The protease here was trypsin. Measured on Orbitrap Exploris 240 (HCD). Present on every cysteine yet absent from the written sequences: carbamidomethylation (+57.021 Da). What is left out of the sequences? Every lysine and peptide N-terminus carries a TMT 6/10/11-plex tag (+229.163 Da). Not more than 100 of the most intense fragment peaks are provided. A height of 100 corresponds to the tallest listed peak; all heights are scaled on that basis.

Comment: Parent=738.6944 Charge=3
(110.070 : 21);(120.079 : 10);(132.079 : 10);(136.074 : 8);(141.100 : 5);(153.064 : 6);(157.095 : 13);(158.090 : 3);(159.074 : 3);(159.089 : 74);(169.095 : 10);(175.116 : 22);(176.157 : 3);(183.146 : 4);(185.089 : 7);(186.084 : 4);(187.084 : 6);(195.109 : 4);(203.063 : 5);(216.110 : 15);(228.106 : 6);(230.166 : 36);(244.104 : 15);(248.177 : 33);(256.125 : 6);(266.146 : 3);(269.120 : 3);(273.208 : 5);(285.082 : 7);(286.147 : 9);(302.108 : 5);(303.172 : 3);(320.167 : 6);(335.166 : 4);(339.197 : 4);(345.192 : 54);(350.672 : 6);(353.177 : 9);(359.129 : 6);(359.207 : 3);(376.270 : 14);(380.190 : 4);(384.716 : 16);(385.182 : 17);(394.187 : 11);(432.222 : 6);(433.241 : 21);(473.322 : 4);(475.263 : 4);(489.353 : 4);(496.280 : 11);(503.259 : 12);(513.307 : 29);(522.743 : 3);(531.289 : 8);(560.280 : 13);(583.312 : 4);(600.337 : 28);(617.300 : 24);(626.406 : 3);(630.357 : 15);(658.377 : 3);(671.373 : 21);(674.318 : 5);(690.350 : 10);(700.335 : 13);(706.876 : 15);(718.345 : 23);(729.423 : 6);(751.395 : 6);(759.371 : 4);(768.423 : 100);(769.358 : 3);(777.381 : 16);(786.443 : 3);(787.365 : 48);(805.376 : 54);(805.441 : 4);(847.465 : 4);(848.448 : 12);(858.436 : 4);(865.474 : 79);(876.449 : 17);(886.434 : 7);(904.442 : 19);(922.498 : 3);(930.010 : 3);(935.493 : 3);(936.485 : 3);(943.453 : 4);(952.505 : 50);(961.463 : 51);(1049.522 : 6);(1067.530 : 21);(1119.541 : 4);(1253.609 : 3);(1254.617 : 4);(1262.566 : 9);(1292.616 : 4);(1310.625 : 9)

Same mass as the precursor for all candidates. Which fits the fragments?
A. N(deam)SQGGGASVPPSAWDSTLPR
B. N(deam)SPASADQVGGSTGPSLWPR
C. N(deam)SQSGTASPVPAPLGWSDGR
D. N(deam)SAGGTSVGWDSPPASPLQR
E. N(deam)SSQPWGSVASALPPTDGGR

It is D, N(deam)SAGGTSVGWDSPPASPLQR. Looking at matched b and y ions, we get 7 for A, 4 for B, 5 for C, 23 for D and 3 for E.

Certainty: 99%
Annotated peaks: 141.100: internal PA-CO, 157.095: internal VG, 158.090: y1-NH3, 159.074: internal SA, 159.089: W immonium, 169.095: internal PA, 175.116: y1, 185.089: internal SP, 186.084: internal AGG, 195.109: internal PP, 203.063: internal DS, 216.110: internal GW-CO, 230.166: intact tag, 244.104: internal GW, 256.125: internal PAS, 266.146: internal PPA, 286.147: y2-NH3, 302.108: internal WD, 303.172: y2, 339.197: internal PLQ, 345.192: b1, 353.177: internal SPPA, 359.129: internal GWD, 384.716: y7²⁺, 432.222: b2, 433.241: y8²⁺, 475.263: a3, 496.280: y4-NH3, 503.259: b3, 513.307: y4, 560.280: b4, 583.312: y5-NH3, 600.337: y5, 617.300: b5, 671.373: y6, 690.350: a6, 700.335: b6-H2O, 718.345: b6, 751.395: y7-NH3, 768.423: y7, 777.381: a7, 787.365: b7-H2O, 805.376: b7, 847.465: y8-H2O, 848.448: y8-NH3, 865.474: y8, 876.449: a8, 886.434: b8-H2O, 904.442: b8, 943.453: b9-H2O, 952.505: y9, 961.463: b9, 1049.522: y10-H2O, 1067.530: y10, 1253.609: y11, 1254.617: y11 isotope, 1262.566: b11, 1292.616: y12-H2O, 1310.625: y12